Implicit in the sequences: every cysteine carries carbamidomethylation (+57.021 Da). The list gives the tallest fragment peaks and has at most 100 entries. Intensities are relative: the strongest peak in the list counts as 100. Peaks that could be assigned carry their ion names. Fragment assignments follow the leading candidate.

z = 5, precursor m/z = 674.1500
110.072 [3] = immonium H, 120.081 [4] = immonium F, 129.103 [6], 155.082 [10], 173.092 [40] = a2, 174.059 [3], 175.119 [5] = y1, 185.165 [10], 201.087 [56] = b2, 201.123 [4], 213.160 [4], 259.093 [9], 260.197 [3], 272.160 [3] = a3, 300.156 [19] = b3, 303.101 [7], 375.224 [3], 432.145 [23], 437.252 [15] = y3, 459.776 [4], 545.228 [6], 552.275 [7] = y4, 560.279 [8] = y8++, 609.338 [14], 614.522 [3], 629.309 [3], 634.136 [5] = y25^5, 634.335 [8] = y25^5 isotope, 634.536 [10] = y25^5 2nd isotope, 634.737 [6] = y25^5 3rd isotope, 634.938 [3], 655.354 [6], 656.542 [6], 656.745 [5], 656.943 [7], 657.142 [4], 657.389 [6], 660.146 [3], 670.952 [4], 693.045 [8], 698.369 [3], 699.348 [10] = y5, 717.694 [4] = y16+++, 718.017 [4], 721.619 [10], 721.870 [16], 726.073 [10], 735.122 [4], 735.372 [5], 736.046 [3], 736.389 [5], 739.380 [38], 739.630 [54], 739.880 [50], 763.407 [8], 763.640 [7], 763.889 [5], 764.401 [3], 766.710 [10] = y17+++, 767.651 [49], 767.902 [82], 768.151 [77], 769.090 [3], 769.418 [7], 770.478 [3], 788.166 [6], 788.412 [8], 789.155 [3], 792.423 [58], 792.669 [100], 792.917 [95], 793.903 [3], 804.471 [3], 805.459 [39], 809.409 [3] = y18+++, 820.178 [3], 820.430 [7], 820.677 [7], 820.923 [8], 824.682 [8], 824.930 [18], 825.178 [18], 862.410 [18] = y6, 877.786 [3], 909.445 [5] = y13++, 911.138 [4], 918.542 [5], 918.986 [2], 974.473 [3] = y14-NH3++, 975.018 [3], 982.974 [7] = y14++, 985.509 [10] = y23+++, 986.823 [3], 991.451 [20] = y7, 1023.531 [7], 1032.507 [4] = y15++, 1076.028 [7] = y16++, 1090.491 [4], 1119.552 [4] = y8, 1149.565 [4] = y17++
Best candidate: AEVIAGRMLKFSVFYRNQHKEYFDYVR
Certainty: 99%
Molecular formula: C156H232N42O40S; Precursor error: +0.1 ppm; Protein: Phytanoyl-CoA hydroxylase-interacting protein-like (PHYHIPL, Q96FC7); Residues: 173-199; Taxon: Homo sapiens; Order not fixed by the main ion series: A1-E2, A5-L9, Y15-H19, Y25-V26

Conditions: Source species: Homo sapiens. Digest: trypsin. Spectra were acquired by HCD fragmentation.